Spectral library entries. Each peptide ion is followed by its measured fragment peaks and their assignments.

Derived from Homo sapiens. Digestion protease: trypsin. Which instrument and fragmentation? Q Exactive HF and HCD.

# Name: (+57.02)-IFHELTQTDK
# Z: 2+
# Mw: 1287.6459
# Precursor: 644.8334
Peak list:
[101.07,226][imm(Q)] [102.06,251][imm(E)]
[110.07,641][imm(H)] [115.09,103]
[120.08,306][imm(F)] [127.09,103]
[129.10,999][y1-18] [130.09,234][y1-17]
[136.08,439] [143.12,937][a1]
[147.11,431][y1] [158.09,106]
[159.08,88] [171.11,107][b1]
[175.12,663] [186.12,95]
[201.12,188] [205.47,83]
[212.10,107] [226.12,100]
[229.12,99] [259.09,91]
[262.15,197] [265.12,122]
[267.11,90][HE internal] [272.17,110]
[290.19,477][a2] [303.18,100]
[319.11,113] [331.21,609]
[363.19,103][y3] [455.23,82][b3]
[477.75,108] [486.24,328][y8^2+]
[556.29,202][a4] [559.78,152][y9^2+]
[584.28,132][b4] [592.29,125][y5]
[616.37,86] [627.34,136]
[633.33,173] [633.65,149]
[636.33,87][prec-17^2+] [638.99,127]
[639.33,93] [639.66,85]
[655.38,110] [688.87,283]
[705.38,185][y6] [759.38,95]
[766.38,115] [780.40,85][b6-18]
[794.46,93] [795.46,98]
[798.40,101][b6] [816.42,91][y7-18]
[825.38,102] [834.42,389][y7]
[835.41,107] [933.47,97]
[971.48,568][y8] [978.50,150]
[1046.56,152] [1118.54,200][y9]
ID confidence: 0.85

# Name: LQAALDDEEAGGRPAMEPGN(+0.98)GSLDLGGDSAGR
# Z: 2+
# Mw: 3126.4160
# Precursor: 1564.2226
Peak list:
[232.14,12][y2] [327.13,12][PGN(+0.98)G internal]
[346.21,27] [390.21,259][y4]
[445.28,18] [456.17,12]
[487.23,10][y5-18] [505.24,11][y5]
[562.25,12][y6] [571.20,22]
[573.34,34] [619.28,23][y7]
[688.36,15] [699.26,30]
[732.36,384][y8] [798.32,13]
[817.40,29] [847.39,21][y9]
[1036.48,13][y22^2+] [1047.51,13][y11]
[1072.00,50][y23^2+] [1086.51,25][y12-18]
[1104.53,999][y12] [1136.52,39][y24^2+]
[1143.53,44] [1173.53,17]
[1192.05,22][y25-18^2+] [1201.04,204][y25^2+]
[1202.02,62] [1219.52,54]
[1220.56,13] [1249.55,11][y26-18^2+]
[1258.55,191][y26^2+] [1276.55,10]
[1290.65,10] [1297.55,36]
[1326.62,52][b13] [1373.63,157][y15]
[1412.57,37] [1443.65,19][y30^2+]
[1502.68,13][y16] [1536.22,11]
[1542.22,11] [1543.75,23]
[1546.71,56] [1555.21,112][prec-18^2+]
[1625.75,15][b16] [1633.73,12][y17]
[1669.72,15] [1707.81,22]
[1708.77,22] [1726.81,10][a17]
[1754.81,141][b17] [1784.76,22][y19-17]
[1801.81,52][y19] [1908.92,19]
[1909.86,11] [1925.91,12]
[1926.91,54] [2023.91,840][b20]
[2025.89,150] [2126.94,10]
[2396.09,206][b24] [2738.25,109][b28]
ID confidence: 0.99

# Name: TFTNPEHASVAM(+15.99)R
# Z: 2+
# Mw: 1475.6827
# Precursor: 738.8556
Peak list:
[102.06,119][imm(E)] [110.07,999][imm(H)]
[120.08,374][imm(F)] [129.10,286]
[130.09,117] [136.08,288]
[147.11,152] [159.09,242]
[173.13,122] [175.12,256][y1]
[205.46,136] [209.10,143]
[216.10,107] [221.13,464][a2]
[225.10,127] [244.11,194]
[249.12,334][b2] [294.18,98]
[332.16,117][b3-18] [356.17,253]
[418.20,116] [433.20,113]
[447.20,173] [475.25,157][y9-64^2+]
[502.27,107] [507.25,412][y9^2+]
[532.26,115] [538.22,115]
[545.25,126] [545.76,151]
[564.27,171][y10^2+] [579.29,146][y5]
[582.79,140][y11-64^2+] [586.32,189]
[587.30,153] [614.79,177][y11^2+]
[623.31,197] [650.33,210][y6]
[657.33,101] [665.34,101]
[698.34,216] [706.85,548][prec-64^2+]
[723.39,221][y7-64] [730.34,163]
[756.33,121] [771.37,194]
[787.39,204][y7] [852.42,101]
[878.45,169] [879.45,204]
[884.45,157] [885.46,192]
[893.39,99] [894.39,101]
[949.48,647][y9-64] [991.52,121]
[992.52,134] [1013.48,501][y9]
[1032.52,169] [1063.51,129]
[1103.56,124] [1164.58,145][y11-64]
[1205.65,107] [1206.66,176]
ID confidence: 0.99